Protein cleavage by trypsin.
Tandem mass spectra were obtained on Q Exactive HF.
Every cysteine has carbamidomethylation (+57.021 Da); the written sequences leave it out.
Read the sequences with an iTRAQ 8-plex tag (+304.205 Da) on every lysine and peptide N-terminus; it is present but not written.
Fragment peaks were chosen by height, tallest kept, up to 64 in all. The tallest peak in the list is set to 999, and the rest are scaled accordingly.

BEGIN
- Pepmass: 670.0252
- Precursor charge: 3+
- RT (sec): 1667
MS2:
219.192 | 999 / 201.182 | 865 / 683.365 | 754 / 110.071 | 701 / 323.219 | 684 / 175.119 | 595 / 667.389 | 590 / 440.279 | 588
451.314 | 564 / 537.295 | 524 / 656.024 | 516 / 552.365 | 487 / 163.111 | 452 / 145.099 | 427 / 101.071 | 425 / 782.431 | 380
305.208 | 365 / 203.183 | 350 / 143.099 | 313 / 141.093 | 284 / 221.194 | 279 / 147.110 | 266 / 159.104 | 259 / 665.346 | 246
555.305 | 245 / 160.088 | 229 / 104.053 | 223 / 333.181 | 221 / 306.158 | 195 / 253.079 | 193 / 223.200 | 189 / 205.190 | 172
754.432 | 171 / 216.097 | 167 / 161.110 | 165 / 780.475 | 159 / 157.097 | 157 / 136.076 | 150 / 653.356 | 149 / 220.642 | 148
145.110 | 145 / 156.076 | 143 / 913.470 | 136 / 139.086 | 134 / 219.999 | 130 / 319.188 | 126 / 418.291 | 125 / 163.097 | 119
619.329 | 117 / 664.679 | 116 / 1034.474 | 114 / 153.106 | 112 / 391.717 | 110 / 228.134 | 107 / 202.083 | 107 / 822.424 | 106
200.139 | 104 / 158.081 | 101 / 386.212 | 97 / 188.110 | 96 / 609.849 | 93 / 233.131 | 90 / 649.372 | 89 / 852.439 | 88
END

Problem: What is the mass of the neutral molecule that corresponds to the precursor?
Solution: A neutral mass of 2007.054 Da follows from (m/z − 1.00728) × 3.

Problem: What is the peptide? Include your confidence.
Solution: YSQVMSNNLDTK
Chance of being right: 99%
Could also be: -

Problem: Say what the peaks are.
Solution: 451.314 [y1+]; 552.365 [y2+]; 667.389 [y3+]; 780.475 [y4+]; 555.305 [b2+]; 683.365 [b3+]; 782.431 [b4+]; 913.470 [b5+]; 649.372 [y3-H2O+]; 537.295 [b2-H2O+]; 665.346 [b3-H2O+]; 440.279 [a1+]; 754.432 [a4+]; 101.071 [imm(Q)]; 104.053 [imm(M)]; 136.076 [imm(Y)]

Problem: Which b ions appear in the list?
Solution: b2, b3, b4 and b5.

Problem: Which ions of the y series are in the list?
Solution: y1, y2, y3 and y4.